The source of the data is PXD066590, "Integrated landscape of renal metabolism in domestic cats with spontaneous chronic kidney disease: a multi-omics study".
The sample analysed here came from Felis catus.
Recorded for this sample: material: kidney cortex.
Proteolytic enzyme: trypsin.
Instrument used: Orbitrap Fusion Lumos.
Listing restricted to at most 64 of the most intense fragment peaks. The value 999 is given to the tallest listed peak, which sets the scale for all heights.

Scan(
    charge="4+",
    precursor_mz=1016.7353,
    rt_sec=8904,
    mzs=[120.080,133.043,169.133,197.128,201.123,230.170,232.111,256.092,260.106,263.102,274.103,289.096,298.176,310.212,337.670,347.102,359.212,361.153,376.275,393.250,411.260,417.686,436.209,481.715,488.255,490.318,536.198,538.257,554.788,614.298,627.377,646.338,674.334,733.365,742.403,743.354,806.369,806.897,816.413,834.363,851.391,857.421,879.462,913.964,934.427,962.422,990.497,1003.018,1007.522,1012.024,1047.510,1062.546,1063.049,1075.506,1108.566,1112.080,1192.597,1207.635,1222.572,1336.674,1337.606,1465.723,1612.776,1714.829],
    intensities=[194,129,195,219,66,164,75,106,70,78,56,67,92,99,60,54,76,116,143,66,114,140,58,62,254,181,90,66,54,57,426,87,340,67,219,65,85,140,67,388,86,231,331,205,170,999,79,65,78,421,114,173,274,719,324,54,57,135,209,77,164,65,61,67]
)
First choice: [TMT6plex]-EEWC[Carbamidomethyl]QIFDGTDAC[Carbamidomethyl]VTPVLTFEEVTQHDHNK[TMT6plex] (confidence 99%)
Modifications: a TMT 6/10/11-plex tag on the N-terminus, carbamidomethylation on C4, carbamidomethylation on C13 and a TMT 6/10/11-plex tag on K30
Molecular formula: C172[13C]8H269N43[15N]2O58S2
Calculated monoisotopic mass: 4062.9134 Da
Cleavages seen: 24 of 29
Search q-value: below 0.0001
Protein match: Alpha-methylacyl-CoA racemase (SLC45A2, A0ABI7Y157)
Neutral mass: 4062.912 Da
Assigned peaks: 376.275 -> y1 +K[TMT6plex] | 490.318 -> y2 +N | 627.377 -> y3 +H | 742.403 -> y4 +D | 879.462 -> y5 +H | 1007.522 -> y6 +Q | 1108.566 -> y7 +T | 554.788 -> y7^2 | 1207.635 -> y8 +V | 1336.674 -> y9 +E | 1465.723 -> y10 +E | 733.365 -> y10^2 | 1612.776 -> y11 +F | 806.897 -> y11^2 | 857.421 -> y12^2 +T | 913.964 -> y13^2 +L | 1012.024 -> y15^2 +PV | 1062.546 -> y16^2 +T | 1112.080 -> y17^2 +V | 359.212 -> b1 +[TMT6plex]-E | 488.255 -> b2 +E | 674.334 -> b3 +W | 834.363 -> b4 +C[Carbamidomethyl] | 962.422 -> b5 +Q | 1075.506 -> b6 +I | 1222.572 -> b7 +F | 1337.606 -> b8 +D | 990.497 -> y6-17 | 1003.018 -> y15-18^2 | 646.338 -> a3 | 806.369 -> a4 | 934.427 -> a5 | 1047.510 -> a6 | 169.133 -> int PV-28 | 197.128 -> int PV | 201.123 -> int VT | 232.111 -> int C[Carbamidomethyl]V-28 | 256.092 -> int DGT-18 | 260.106 -> int C[Carbamidomethyl]V | 263.102 -> int FD | 274.103 -> int DGT | 289.096 -> int C[Carbamidomethyl]Q | 298.176 -> int VTP | 310.212 -> int PVL | 347.102 -> int DAC[Carbamidomethyl] | 361.153 -> int C[Carbamidomethyl]VT | 411.260 -> int TPVL | 120.080 -> imm(F) | 133.043 -> imm(C(cam)) | 230.170 -> tag ion | 1063.049 -> y16^2 isotope